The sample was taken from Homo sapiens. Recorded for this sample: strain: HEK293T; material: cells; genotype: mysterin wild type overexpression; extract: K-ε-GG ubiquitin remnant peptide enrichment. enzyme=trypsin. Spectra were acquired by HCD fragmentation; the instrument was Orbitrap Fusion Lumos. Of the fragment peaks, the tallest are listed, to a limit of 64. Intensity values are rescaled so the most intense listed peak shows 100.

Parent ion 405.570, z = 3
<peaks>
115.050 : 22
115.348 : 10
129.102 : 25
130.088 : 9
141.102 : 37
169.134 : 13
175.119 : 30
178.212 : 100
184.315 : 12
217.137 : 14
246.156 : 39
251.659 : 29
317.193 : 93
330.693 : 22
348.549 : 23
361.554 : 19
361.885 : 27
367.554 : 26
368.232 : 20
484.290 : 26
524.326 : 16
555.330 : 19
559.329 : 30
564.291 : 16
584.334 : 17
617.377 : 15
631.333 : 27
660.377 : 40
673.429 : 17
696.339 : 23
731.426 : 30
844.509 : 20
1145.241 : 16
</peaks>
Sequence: K(+114.04)QLATK(+114.04)AAR (prob. 80%)
Peak labels: 317.193 is y3, 660.377 is y5, 246.156 is y2, 175.119 is y1, 559.329 is y4, 731.426 is y6, 484.290 is b3, 330.693 is y5(2+), 844.509 is y7, 555.330 is b4